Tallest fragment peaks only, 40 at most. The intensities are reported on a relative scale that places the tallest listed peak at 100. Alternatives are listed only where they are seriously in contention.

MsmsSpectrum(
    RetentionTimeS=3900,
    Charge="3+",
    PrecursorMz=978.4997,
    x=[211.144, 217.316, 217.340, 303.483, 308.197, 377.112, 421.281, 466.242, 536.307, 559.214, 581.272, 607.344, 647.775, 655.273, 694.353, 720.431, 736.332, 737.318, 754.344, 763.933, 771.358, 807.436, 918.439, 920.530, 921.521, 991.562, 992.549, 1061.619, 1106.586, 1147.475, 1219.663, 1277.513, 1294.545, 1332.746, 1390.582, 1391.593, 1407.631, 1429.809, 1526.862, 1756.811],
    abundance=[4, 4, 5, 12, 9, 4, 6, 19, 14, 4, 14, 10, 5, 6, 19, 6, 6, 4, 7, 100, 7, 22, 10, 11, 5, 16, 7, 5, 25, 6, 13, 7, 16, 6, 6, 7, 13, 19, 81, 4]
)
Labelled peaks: y3 +YQR = 466.242 | y4 +D = 581.272 | y5 +L = 694.353 | y6 +L = 807.436 | y7 +I = 920.530 | y8 +A = 991.562 | y9 +D = 1106.586 | y10 +L = 1219.663 | y11 +L = 1332.746 | y12 +P = 1429.809 | y13 +P = 1526.862 | y13++ = 763.933 | b5 = 559.214 | b7 +LV = 771.358 | b10 +M[Oxidation]DN = 1147.475 | b11 +F = 1294.545 | b12 +I = 1407.631 | b6-NH3 = 655.273 | b7-NH3 = 754.344 | b11-NH3 = 1277.513 | b12-NH3 = 1390.582 | int(IP) = 211.144 | int(IPP) = 308.197 | int(M[Oxidation]DN) = 377.112 | int(IPPL) = 421.281 | int(PPLLD) = 536.307 | int(PPLLDA) = 607.344 | b12-NH3 isotope = 1391.593
Assignment: SNDNQLVM[Oxidation]DNFIPPLLDAILLDYQR
Confidence: 99%
Modifications: oxidation on M8
Molecular formula: C130H205N33O42S
Monoisotopic mass: 2932.4641 Da
Mass error: +4.5 ppm
Backbone bonds with an ion: 15 of 24
Protein match: Exportin-1 (emb, Q9TVM2)
Protein's organism: Drosophila melanogaster
Precursor neutral mass: 2932.477 Da
Residues the ladder does not order: S1-Q5, L6-V7, M8-N10, Y23-R25

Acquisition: Sample from Drosophila melanogaster. Recorded for this sample: material: cultured cells; medium: Schneider's Drosophila medium; time: 48 h. Protein digestion was performed with trypsin. Acquisition: HCD on Q Exactive HF.